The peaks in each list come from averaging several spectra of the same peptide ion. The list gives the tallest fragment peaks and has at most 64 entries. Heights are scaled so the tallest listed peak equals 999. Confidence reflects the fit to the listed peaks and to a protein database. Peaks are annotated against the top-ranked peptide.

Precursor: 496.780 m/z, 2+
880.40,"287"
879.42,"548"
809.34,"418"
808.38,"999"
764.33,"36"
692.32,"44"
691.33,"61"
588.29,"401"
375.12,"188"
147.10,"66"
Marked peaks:
- 375.12: y3
- 588.29: y5
- 691.33: a7
- 808.38: y7
- 809.34: y7 13C
- 879.42: y8
- 880.40: y8 13C
Best match: LAGYNVTVR - near certain
Formula: C44H73N13O13
Monoisotopic mass: 991.5451 Da
Intensity explained: 95%
Backbone bonds with an ion: 4 of 8
Order not fixed by the main ion series: G3-Y4, N5-V6, T7-R9

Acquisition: In terms of species, the sample is from Zea mays. Fragment ions were generated by HCD. Expect fragment mass errors of up to 0.5 m/z.